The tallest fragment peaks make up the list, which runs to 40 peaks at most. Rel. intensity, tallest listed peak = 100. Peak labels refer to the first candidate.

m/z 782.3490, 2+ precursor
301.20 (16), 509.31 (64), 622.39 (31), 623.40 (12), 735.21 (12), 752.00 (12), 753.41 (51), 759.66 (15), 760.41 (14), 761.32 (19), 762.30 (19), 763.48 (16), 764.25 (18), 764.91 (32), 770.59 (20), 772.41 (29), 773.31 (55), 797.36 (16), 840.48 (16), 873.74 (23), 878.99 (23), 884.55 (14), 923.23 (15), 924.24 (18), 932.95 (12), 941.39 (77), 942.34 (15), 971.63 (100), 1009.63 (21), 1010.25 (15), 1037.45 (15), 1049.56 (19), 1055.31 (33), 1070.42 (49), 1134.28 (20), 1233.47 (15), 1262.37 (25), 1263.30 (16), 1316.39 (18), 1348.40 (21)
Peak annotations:
- 509.31: y4
- 622.39: y5
- 753.41: y6
- 884.55: y7
- 941.39: y8
- 1070.42: y9
- 1233.47: y10
- 1348.40: y11
- 1055.31: b9
- 1316.39: b11
- 924.24: b8-H2O
- 1037.45: b9-H2O
- 773.31: precursor-H2O 2+
- 623.40: y5 13C
Best match: TNDYEGMMINFTK
Reliability: 99%
Alternative assignments: none found
Modifications: none; Calculated mass: 1562.6745 Da; Explained intensity: 46%; Bonds covered: 9 of 12; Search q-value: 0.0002

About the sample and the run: Species in the dataset: Bathymodiolus thermophilus and Bathymodiolus azoricus. Recorded for this sample: material: gill tissue. Proteins were cut into peptides with trypsin. Low-resolution MS/MS; allow 0.5 m/z on fragment masses.